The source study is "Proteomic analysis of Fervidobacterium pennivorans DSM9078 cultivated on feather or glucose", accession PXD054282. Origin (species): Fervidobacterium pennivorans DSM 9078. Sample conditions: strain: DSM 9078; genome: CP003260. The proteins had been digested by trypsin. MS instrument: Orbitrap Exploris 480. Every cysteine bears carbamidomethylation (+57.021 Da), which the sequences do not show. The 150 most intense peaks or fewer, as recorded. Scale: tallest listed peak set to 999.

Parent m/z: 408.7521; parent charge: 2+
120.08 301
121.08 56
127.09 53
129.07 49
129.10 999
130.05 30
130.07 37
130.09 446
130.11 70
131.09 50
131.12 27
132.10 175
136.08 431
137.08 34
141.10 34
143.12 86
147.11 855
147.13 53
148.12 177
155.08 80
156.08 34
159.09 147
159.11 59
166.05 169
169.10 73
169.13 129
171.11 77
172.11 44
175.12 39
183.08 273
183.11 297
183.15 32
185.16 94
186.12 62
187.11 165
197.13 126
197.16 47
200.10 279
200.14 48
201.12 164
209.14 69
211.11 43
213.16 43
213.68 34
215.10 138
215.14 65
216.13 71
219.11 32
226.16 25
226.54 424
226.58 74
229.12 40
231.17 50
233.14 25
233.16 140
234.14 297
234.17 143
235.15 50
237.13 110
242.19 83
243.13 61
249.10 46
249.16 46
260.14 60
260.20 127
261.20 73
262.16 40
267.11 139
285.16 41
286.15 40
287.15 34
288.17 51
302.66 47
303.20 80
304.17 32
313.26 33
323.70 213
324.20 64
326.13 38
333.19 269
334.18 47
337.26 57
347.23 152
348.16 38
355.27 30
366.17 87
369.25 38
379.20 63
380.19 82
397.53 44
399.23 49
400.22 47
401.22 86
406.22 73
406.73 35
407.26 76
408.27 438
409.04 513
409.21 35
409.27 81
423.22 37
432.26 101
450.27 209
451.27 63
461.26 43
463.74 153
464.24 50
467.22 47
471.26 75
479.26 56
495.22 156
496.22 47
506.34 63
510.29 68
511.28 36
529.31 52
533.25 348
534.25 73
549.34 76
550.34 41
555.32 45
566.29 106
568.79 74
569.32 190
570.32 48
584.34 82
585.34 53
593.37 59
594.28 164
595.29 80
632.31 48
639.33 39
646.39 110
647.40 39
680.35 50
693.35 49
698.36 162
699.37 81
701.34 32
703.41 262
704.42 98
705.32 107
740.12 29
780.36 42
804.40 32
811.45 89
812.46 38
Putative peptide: LGPVFGVK (very strong)
Matched intensity: 28%
Backbone bonds with an ion: 6 of 7
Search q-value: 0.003
Protein match: Formate--tetrahydrofolate ligase (fhs, H9UD42)
Organism: Fervidobacterium pennivorans
Stretches of unproven order: G6-V7
Fragment assignments: immonium F (120.08), immonium F 13C (121.08), y_1-H2O+ (129.10), y_1-NH3+ (130.09), y_1-NH3+ 13C (131.09), a_2+ (143.12), y_1+ (147.11), y_1+ 13C (148.12), b_2+ (171.11), y_3+ (303.20), int(VFG) (304.17), y_6++ (323.70), y_6++ 13C (324.20), int(GPVF) (401.22), y_4-H2O+ (432.26), y_4+ (450.27), y_5+ (549.34), y_5+ 13C (550.34), y_6+ (646.39), y_6+ 13C (647.40), y_7+ (703.41), y_7+ 13C (704.42)